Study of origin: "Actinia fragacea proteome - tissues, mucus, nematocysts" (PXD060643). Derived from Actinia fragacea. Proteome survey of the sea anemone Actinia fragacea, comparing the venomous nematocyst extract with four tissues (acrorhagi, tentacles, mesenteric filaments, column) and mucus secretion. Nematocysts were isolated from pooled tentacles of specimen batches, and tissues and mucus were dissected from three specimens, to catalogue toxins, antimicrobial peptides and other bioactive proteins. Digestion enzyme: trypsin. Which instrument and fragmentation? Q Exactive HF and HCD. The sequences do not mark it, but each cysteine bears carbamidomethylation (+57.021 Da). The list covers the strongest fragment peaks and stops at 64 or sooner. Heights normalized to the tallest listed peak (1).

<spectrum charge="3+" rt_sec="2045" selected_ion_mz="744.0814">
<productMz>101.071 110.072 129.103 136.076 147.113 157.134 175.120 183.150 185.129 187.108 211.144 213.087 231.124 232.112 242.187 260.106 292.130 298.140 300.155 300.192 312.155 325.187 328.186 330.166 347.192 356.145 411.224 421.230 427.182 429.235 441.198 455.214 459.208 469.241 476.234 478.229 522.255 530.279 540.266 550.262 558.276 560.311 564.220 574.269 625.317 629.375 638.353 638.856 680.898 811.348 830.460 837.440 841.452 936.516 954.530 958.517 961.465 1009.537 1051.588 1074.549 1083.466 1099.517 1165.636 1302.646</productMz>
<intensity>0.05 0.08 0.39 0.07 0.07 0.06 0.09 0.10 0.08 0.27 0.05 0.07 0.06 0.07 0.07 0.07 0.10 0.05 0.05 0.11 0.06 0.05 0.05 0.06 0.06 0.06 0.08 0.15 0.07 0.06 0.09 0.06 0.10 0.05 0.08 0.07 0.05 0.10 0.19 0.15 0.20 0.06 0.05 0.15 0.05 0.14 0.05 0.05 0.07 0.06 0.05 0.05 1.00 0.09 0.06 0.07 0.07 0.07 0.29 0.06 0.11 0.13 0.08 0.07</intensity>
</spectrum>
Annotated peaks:
175.120 → y1
629.375 → y5
841.452 → y7
421.230 → y7 2+
954.530 → y8
1051.588 → y9
1165.636 → y10
242.187 → b2
837.440 → b7
936.516 → b8
638.353 → b11 2+
638.856 → y11-NH3 2+
312.155 → int. PDV
325.187 → int. NPL
330.166 → int. VET
459.208 → int. VETE
101.071 → Q immonium
110.072 → H immonium
Proposed peptides:
1) LKHVETEVKNPLPDVQNIR as its M+1 isotope - likely
2) LKHVETEVKN[+0.9840]PLPDVQNIR - unlikely
Deamidation and a 13C precursor both add about 1 Da.